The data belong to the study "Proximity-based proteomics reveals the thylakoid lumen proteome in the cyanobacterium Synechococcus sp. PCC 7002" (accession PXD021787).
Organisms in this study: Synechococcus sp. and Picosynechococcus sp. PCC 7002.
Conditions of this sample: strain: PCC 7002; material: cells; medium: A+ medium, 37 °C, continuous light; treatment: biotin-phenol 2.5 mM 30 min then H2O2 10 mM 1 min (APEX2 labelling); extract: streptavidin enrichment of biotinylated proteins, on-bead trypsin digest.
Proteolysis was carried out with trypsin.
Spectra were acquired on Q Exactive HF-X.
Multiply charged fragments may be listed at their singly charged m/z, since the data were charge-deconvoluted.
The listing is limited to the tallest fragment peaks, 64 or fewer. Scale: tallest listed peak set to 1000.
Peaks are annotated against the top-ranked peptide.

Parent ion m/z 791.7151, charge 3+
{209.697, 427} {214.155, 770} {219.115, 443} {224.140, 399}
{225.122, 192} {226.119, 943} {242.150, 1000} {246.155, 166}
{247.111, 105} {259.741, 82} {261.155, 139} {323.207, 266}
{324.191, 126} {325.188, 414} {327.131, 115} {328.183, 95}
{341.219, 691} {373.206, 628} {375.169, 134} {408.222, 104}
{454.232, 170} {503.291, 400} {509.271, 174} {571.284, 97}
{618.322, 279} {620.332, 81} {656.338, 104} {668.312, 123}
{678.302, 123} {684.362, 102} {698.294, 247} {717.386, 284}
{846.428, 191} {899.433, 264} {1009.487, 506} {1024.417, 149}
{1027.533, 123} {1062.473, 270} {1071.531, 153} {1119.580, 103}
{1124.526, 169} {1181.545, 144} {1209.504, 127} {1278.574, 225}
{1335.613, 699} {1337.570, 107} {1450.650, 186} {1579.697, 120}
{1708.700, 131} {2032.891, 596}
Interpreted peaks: 214.155 = a2; 224.140 = b2-H2O; 225.122 = b2-NH3; 226.119 = internal PQ; 242.150 = b2; 246.155 = y2; 323.207 = b3-H2O; 324.191 = b3-NH3; 325.188 = internal VPQ; 327.131 = internal DGPG; 341.219 = b3; 454.232 = internal PQVE; 503.291 = y4; 618.322 = y5; 668.312 = y12++; 678.302 = y18+++; 698.294 = internal PQVEED; 717.386 = y6; 846.428 = y7; 1009.487 = y8; 1124.526 = y9; 1181.545 = y10; 1278.574 = y11; 1335.613 = y12; 1450.650 = y13; 1579.697 = y14; 1708.700 = y15; 2032.891 = y18
Putative peptide: QLVPQVEEDGPGDYEVDEKAR
Estimated confidence: 99%
Alternative assignments: none
Chemical formula: C101H157N27O39; Monoisotopic mass: 2372.1132 Da; Explained intensity: 71%; Bond coverage: 15 of 20; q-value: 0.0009